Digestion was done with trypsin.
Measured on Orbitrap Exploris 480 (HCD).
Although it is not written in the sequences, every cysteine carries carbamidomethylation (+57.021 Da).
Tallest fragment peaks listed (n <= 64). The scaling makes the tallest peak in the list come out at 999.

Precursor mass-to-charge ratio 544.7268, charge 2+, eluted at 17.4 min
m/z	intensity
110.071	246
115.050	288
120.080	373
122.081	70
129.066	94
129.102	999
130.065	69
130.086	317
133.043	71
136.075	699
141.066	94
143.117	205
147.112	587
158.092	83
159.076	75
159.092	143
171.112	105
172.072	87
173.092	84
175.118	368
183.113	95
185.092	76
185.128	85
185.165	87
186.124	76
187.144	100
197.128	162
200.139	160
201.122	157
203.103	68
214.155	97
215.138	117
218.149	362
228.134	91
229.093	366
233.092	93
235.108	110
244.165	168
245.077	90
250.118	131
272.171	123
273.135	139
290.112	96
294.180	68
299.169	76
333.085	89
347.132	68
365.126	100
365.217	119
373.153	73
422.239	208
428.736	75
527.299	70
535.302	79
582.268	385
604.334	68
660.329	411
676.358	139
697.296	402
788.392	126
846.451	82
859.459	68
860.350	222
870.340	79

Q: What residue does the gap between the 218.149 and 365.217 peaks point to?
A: A gap of 147.068 fits phenylalanine (F), residue mass 147.068.

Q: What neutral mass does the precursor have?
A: First m/z − 1.00728, then × 2: 1087.439 Da.

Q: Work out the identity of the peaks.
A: 147.112 = y1+, 218.149 = y2+, 365.217 = y3+, 422.239 = y4+, 582.268 = y5+, 697.296 = y6+, 860.350 = y7+, 115.050 = b2+, 229.093 = b3+, 129.102 = y1-H2O+, 130.086 = y1-NH3+, 200.139 = y2-H2O+, 201.122 = y2-NH3+, 172.072 = internal GN, 333.085 = internal DCG, 365.126 = internal CGF, 120.080 = immonium F, 133.043 = immonium C(cam), 136.075 = immonium Y

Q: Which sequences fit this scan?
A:
- GGNYDCGFAK: secure, 99%